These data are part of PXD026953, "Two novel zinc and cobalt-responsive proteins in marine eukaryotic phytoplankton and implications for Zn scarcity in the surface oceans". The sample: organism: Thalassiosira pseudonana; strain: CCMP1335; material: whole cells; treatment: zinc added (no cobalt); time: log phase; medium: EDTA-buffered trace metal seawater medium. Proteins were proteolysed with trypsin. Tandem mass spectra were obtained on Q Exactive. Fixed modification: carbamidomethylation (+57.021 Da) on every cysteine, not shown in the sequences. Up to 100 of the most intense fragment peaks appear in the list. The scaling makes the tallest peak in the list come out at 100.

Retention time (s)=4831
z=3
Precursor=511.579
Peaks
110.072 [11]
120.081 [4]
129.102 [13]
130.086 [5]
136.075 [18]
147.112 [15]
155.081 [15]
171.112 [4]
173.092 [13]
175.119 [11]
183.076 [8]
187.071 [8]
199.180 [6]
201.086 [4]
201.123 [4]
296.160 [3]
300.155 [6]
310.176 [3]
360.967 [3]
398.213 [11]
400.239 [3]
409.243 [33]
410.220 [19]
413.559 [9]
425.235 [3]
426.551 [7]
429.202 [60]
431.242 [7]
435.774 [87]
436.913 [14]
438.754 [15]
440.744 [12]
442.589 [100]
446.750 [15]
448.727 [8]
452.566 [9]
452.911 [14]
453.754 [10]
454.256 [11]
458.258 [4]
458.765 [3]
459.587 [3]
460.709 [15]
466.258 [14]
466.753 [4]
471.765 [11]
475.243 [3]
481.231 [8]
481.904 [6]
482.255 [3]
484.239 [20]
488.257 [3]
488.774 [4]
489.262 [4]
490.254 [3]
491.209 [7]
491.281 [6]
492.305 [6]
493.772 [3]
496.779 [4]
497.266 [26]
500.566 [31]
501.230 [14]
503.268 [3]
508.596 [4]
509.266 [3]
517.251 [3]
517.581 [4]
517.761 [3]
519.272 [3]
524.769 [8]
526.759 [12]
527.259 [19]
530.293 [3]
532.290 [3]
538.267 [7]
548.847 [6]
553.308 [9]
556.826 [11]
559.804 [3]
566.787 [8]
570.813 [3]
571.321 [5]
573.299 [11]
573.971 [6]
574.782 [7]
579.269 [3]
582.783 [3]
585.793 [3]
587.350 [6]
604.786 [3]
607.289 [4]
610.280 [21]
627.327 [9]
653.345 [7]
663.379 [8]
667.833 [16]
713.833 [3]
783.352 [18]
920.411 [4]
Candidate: EALGEIHGAEESYK
Certainty: 90%
Elemental formula: C66H101N17O25; Explained intensity: 15%; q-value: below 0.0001; Protein match: GS catalytic domain-containing protein (GLNN, B8CGK1); Location: 551-564; Order not fixed by the main ion series: E1-A2, G4-E5, G8-S12
Explained peaks:
110.07,immonium H
129.10,y1-H2O
130.09,y1-NH3
136.08,immonium Y
147.11,y1
173.09,a2
183.08,b2-H2O
201.09,b2
296.16,b3-H2O
310.18,y2
460.71,y8^2
517.25,y9^2
610.28,y11^2
783.35,y7
920.41,y8